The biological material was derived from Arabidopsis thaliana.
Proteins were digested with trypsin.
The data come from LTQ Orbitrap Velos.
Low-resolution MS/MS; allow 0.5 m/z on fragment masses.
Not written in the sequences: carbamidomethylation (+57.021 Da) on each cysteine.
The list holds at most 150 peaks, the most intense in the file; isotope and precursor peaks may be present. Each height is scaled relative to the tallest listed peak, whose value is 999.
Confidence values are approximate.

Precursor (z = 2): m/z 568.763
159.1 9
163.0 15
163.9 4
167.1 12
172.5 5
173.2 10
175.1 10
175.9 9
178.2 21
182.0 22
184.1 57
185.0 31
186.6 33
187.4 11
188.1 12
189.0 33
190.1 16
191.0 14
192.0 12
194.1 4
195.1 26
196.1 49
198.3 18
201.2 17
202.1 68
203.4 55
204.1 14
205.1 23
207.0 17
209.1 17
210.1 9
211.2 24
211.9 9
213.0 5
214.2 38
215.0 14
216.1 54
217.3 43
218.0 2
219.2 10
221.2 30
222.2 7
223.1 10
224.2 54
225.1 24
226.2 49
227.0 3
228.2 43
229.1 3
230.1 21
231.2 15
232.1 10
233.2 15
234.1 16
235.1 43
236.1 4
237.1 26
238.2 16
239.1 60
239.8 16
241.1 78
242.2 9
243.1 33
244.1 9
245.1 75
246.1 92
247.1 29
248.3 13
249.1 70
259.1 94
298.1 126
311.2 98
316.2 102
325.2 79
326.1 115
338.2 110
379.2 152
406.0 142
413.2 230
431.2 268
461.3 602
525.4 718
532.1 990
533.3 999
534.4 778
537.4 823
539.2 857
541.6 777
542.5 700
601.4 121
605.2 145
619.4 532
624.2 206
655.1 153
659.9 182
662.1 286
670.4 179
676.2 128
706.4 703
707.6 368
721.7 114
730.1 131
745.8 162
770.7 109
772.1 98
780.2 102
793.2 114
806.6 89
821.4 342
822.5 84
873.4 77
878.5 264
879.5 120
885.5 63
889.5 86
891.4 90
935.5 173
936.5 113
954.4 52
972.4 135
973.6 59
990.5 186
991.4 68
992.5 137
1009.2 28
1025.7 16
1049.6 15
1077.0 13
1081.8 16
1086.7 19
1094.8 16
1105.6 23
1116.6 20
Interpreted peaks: 246.1 (y2 +VK) | 461.3 (y4 +SQ) | 619.4 (y6 +SA) | 706.4 (y7 +S) | 821.4 (y8 +D) | 878.5 (y9 +G) | 935.5 (y10 +G) | 992.5 (y11 +G) | 525.4 (y12 2+ +G) | 202.1 (b3 +SGG) | 259.1 (b4 +G) | 316.2 (b5 +G) | 431.2 (b6 +D) | 605.2 (b8 +SS) | 676.2 (b9 +A) | 891.4 (b11 +SQ) | 990.5 (b12 +V) | 228.2 (y2-H2O) | 601.4 (y6-H2O) | 184.1 (b3-H2O) | 241.1 (b4-H2O) | 298.1 (b5-H2O) | 413.2 (b6-H2O) | 873.4 (b11-H2O) | 972.4 (b12-H2O) | 707.6 (y7 isotope) | 822.5 (y8 isotope) | 879.5 (y9 isotope) | 936.5 (y10 isotope) | 991.4 (b12 isotope)
Candidate sequences:
#1 SGGGGDSSASQVK: almost certain, 99%
Molecular formula: C43H73N15O21
Calculated monoisotopic mass: 1135.5105 Da
Neutral mass: 1135.511 Da
Order not fixed by the main ion series: S10-Q11